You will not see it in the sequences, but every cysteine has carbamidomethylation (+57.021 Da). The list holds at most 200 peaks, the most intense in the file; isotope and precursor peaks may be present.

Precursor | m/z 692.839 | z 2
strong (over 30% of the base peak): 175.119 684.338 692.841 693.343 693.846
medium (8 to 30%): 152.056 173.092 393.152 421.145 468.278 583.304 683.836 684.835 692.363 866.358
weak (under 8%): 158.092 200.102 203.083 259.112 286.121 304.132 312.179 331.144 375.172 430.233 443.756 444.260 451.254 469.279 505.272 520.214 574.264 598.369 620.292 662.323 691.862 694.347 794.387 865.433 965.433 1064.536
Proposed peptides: {"TAMAQALDDHRR": "near certain"}
Modifications: none
Molecular formula: C55H93N21O19S
Calculated mass: 1383.6677 Da
Explained intensity: 77%
Bonds covered: 7 of 11
From protein: Rhamnosyl transferase (SPO3503, Q5LMR0)
Position in protein: 100-111
Fragment ions: 158.092 y1-NH3, 173.092 b2, 175.119 y1, 200.102 int. AQ, 203.083 int. AM, 286.121 b3-H2O, 304.132 b3, 331.144 int. MAQ, 375.172 b4, 451.254 y3-NH3, 468.278 y3, 469.279 y3 isotope, 574.264 b6, 583.304 y4, 683.836 parent-H2O^2, 684.338 parent-H2O^2 isotope, 684.835 parent-H2O^2 2nd isotope, 692.841 parent^2, 693.343 parent^2 isotope, 693.846 parent^2 2nd isotope, 694.347 parent^2 3rd isotope, 794.387 y6-NH3, 865.433 y7-NH3

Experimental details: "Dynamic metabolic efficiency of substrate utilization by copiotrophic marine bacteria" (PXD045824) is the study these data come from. Species in the dataset: Alteromonas macleodii and Ruegeria pomeroyi DSS-3. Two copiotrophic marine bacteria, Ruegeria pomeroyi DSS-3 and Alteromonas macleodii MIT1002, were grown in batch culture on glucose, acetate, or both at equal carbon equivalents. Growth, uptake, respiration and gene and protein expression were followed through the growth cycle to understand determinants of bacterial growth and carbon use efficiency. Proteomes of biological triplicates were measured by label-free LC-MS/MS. Experimental condition: strain: DSS-3; material: cells; medium: acetate. Protein digestion was performed with trypsin. The mass spectrometer used for acquisition was Orbitrap Fusion.